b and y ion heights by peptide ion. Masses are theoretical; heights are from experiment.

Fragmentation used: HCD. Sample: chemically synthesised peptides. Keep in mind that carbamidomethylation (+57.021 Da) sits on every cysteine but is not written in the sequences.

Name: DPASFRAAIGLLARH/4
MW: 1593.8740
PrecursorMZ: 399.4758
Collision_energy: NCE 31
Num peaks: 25
156.077 52 y1
192.111 5 y3²⁺
213.087 13 b2
248.653 29 y4²⁺
284.124 5 b3
305.195 7 y5²⁺
312.178 9 y2
333.706 10 y6²⁺
371.156 3 b4
373.185 2 b7²⁺
383.215 100 y3
390.248 3 y7²⁺
408.704 5 b8²⁺
408.916 3 y11³⁺
437.926 4 y12³⁺
461.605 7 y13³⁺
493.756 2 b10²⁺
493.956 4 y14³⁺
496.299 81 y4
609.383 8 y5
612.870 7 y11²⁺
656.386 15 y12²⁺
666.405 34 y6
691.904 10 y13²⁺
986.505 7 b10

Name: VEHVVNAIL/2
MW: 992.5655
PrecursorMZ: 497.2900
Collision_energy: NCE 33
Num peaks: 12
132.102 26 y1
229.118 1 b2
245.186 6 y2
282.661 1 b5²⁺
339.682 6 b6²⁺
366.177 33 b3
375.201 4 b7²⁺
465.246 30 b4
564.314 17 b5
678.357 33 b6
749.394 100 b7
862.478 4 b8

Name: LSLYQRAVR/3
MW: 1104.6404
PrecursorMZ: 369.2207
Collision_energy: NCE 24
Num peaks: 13
175.119 2 y1
201.123 4 b2
251.166 1 y4²⁺
274.187 1 y2
315.196 1 y5²⁺
345.224 1 y3
381.219 1 b6²⁺
396.727 11 y6²⁺
453.269 41 y7²⁺
496.785 100 y8²⁺
501.326 1 y4
629.384 1 y5
792.448 1 y6

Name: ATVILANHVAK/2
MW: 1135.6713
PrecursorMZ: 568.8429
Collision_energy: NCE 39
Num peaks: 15
147.113 23 y1
173.092 45 b2
218.150 14 y2
272.160 27 b3
317.218 19 y3
376.724 9 y7²⁺
385.245 8 b4
433.266 4 y8²⁺
454.277 38 y4
568.320 23 y5
639.357 69 y6
752.441 100 y7
820.468 5 b8
865.525 49 y8
964.594 11 y9

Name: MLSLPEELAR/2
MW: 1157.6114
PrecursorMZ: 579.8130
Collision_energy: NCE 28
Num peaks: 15
175.119 2 y1
245.132 26 b2
246.156 1 y2
332.164 20 b3
357.693 16 y6²⁺
359.240 2 y3
414.235 3 y7²⁺
445.248 3 b4
488.283 2 y4
514.293 1 y9²⁺
617.325 3 y5
714.378 100 y6
827.462 11 y7
914.494 73 y8
1027.578 7 y9

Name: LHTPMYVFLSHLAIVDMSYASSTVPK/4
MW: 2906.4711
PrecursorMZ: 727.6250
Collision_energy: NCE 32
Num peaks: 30
147.113 19 y1
244.166 100 y2
251.150 77 b2
343.234 79 y3
352.198 61 b3
426.727 4 y8²⁺
444.282 4 y4
531.314 12 y5
580.291 7 b5
618.346 59 y6
663.837 6 b11²⁺
689.383 75 y7
699.353 2 y13²⁺
720.379 10 b12²⁺
743.354 5 b6
755.897 29 b13²⁺
812.439 32 b14²⁺
842.423 7 b7
852.446 32 y8
861.974 16 b15²⁺
886.450 5 y24³⁺
903.459 3 y17²⁺
919.487 41 b16²⁺
939.478 25 y9
985.007 4 b17²⁺
1028.523 7 b18²⁺
1070.519 5 y10
1102.575 4 b9
1185.546 3 y11
1189.607 5 b10

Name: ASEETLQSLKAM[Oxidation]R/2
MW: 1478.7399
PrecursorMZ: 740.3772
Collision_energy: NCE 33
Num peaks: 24
159.076 23 b2
175.119 29 y1
288.119 21 b3
322.154 13 y2
361.205 3 y6²⁺
393.191 42 y3
417.162 32 b4
425.234 5 y7²⁺
481.776 13 y8²⁺
518.209 25 b5
521.286 39 y4
532.300 26 y9²⁺
596.821 20 y10²⁺
631.293 16 b6
634.370 27 y5
661.343 27 y11²⁺
704.859 18 y12²⁺
721.403 92 y6
759.352 9 b7
849.461 100 y7
962.545 46 y8
1063.593 34 y9
1192.635 14 y10
1321.678 5 y11

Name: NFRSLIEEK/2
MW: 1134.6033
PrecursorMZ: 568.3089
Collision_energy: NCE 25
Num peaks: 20
147.113 36 y1
262.119 2 b2
276.155 72 y2
309.672 1 b5²⁺
366.214 1 b6²⁺
405.198 14 y3
418.220 5 b3
430.735 4 b7²⁺
437.753 1 y7²⁺
495.256 2 b8²⁺
505.252 2 b4
511.287 4 y8²⁺
518.282 6 y4
618.336 13 b5
631.366 1 y5
718.398 5 y6
731.420 33 b6
860.462 100 b7
874.499 2 y7
989.505 51 b8

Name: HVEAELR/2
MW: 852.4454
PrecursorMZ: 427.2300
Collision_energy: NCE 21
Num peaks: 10
175.119 7 y1
237.135 65 b2
288.203 41 y2
366.177 4 b3
437.214 2 b4
488.283 10 y4
566.257 30 b5
617.325 100 y5
679.341 4 b6
716.394 49 y6

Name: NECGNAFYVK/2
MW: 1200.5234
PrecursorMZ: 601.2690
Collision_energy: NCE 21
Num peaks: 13
147.113 19 y1
244.093 55 b2
246.181 16 y2
404.123 22 b3
409.245 12 y3
479.726 20 y8²⁺
544.247 16 y9²⁺
556.313 13 y4
627.350 7 y5
646.225 7 b6
741.393 9 y6
798.414 53 y7
958.445 100 y8

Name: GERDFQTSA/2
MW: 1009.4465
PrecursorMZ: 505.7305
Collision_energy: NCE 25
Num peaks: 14
177.087 84 y2
187.071 3 b2
278.135 32 y3
343.172 5 b3
367.167 12 b6²⁺
406.193 3 y4
417.691 26 b7²⁺
458.199 7 b4
461.207 19 b8²⁺
605.268 15 b5
733.326 100 b6
824.390 2 y7
834.374 96 b7
921.406 7 b8

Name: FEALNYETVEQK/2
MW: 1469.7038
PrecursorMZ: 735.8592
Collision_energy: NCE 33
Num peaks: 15
147.113 15 y1
275.171 17 y2
277.118 100 b2
348.155 68 b3
404.214 21 y3
461.239 4 b4
503.282 13 y4
575.282 2 b5
604.330 25 y5
733.373 23 y6
896.436 25 y7
1010.479 36 y8
1123.563 14 y9
1194.600 23 y10
1323.643 3 y11

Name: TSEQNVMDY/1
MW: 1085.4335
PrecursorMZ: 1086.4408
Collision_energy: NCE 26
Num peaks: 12
189.087 2 b2
297.108 2 y2
318.130 4 b3
428.149 8 y3
446.188 17 b4
527.217 2 y4
560.231 40 b5
659.299 100 b6
769.319 7 y6
790.340 25 b7
898.361 2 y7
905.367 20 b8

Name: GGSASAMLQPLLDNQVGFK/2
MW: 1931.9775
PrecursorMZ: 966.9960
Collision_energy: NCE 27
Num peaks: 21
147.113 4 y1
273.119 1 b4
294.181 3 y2
351.203 18 y3
450.271 8 y4
562.229 13 b7
578.330 3 y5
675.313 17 b8
692.373 16 y6
751.905 1 y13²⁺
803.372 25 b9
807.400 13 y7
900.424 1 b10
920.484 11 y8
1013.508 3 b11
1033.568 3 y9
1126.593 2 b12
1130.620 100 y10
1258.679 14 y11
1371.763 12 y12
1582.789 1 b16